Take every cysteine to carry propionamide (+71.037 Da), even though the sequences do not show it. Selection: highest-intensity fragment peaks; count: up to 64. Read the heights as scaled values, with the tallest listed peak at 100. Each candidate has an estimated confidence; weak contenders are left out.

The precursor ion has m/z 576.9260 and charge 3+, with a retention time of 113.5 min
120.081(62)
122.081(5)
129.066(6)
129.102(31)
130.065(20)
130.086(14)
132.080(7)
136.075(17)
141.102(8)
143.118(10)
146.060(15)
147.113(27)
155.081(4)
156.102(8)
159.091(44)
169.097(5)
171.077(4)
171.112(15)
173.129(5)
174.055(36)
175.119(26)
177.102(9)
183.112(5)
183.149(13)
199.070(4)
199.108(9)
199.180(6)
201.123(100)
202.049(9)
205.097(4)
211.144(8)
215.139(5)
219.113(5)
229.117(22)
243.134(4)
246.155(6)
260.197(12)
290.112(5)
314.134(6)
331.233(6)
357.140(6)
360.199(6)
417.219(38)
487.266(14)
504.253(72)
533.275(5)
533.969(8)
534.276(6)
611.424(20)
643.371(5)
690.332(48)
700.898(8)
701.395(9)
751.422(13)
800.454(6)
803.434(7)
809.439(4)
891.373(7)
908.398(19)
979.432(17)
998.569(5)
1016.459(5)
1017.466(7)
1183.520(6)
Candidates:
#1 DIESTGFAW[Dioxidation]WSGNAR, probability 0.90
PTMs: dioxidation on W9
Chemical formula: C76H105N21O26
Explained intensity: 53%
Backbone bonds with an ion: 10 of 14
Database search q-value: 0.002
Precursor neutral mass: 1727.756 Da
Stretches of unproven order: D1-I2, E3-T5, G6-F7
Peak assignments: 201.12: a2, 504.25: y5, 120.08: immonium F, 690.33: y6, 159.09: immonium W, 417.22: y4, 175.12: y1, 229.12: b2, 908.40: y7, 979.43: y8, 177.10: internal GF-28, 891.37: y7-17, 360.20: y3, 1183.52: y10, 246.16: y2, 215.14: internal IE-28, 290.11: internal AW[Dioxidation], 219.11: internal FA, 243.13: internal IE, 205.10: internal GF

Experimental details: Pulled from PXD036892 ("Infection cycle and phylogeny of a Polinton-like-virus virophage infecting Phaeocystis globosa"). Sample details: method: Q Exactive HF. enzyme=trypsin. Fragmentation | HCD.